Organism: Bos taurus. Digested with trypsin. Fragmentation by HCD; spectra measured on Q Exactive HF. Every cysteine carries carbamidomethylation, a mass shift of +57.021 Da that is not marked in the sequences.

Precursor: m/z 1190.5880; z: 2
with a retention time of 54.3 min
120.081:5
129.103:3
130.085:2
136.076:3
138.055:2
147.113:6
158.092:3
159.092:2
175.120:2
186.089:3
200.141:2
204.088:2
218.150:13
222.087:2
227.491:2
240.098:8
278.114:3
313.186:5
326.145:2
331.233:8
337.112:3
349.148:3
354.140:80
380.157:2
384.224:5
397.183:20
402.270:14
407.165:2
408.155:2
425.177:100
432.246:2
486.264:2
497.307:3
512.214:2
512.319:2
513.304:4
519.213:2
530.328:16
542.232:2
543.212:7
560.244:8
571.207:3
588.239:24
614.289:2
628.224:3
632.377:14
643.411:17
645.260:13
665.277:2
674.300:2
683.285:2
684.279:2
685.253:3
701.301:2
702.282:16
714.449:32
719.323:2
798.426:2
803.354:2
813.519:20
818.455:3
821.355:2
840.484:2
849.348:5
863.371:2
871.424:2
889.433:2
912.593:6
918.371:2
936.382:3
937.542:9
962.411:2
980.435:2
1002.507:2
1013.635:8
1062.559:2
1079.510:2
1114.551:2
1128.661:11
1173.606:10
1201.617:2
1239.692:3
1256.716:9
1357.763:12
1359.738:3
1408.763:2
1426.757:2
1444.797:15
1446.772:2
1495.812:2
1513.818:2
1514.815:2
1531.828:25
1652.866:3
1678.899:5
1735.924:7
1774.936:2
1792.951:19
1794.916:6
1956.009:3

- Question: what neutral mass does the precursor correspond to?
  In daltons, 2379.161, from (m/z − 1.00728) × 2.

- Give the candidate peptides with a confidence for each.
  [-17.0265]-QQNAYGGFSSTQDTVVALQALAK 99%

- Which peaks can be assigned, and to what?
  425.177 [b4], 354.140 [b3], 714.449 [y7], 1531.828 [y15], 588.239 [b5], 397.183 [a4], 813.519 [y8], 1792.951 [y18], 643.411 [y6], 530.328 [y5], 702.282 [b7], 1444.797 [y14], 402.270 [y4], 645.260 [b6], 218.150 [y2], 1357.763 [y13], 1128.661 [y11], 1256.716 [y12], 240.098 [b2], 1013.635 [y10], 560.244 [a5], 331.233 [y3], 1735.924 [y17], 912.593 [y9], 147.113 [y1], 313.186 [internal ALQ], 384.224 [internal ALQA], 1678.899 [y16], 120.081 [F immonium], 849.348 [b8], 513.304 [y5-NH3], 158.092 [internal NA-CO], 349.148 [internal NAY], 129.103 [y1-H2O], 278.114 [internal YGG], 685.253 [b7-NH3], 1239.692 [y12-NH3], 337.112 [b3-NH3], 186.089 [internal NA], 136.076 [Y immonium], 936.382 [b9], 1956.009 [y19], 684.279 [b7-H2O], 1774.936 [y18-H2O], 1514.815 [y15-NH3], 326.145 [a3], 222.087 [b2-H2O], 821.355 [a8], 918.371 [b9-H2O], 407.165 [b4-H2O], 1513.818 [y15-H2O], 408.155 [b4-NH3], 200.141 [y2-H2O], 130.085 [y1-NH3]

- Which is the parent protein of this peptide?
  Alpha-2-macroglobulin like 1 (A2ML1, F1MB32), residues 1232 to 1254.

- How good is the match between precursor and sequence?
  Calculated m/z 1190.5926 implies an error of -3.9 ppm.

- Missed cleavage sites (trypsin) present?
  Missed cleavages: none.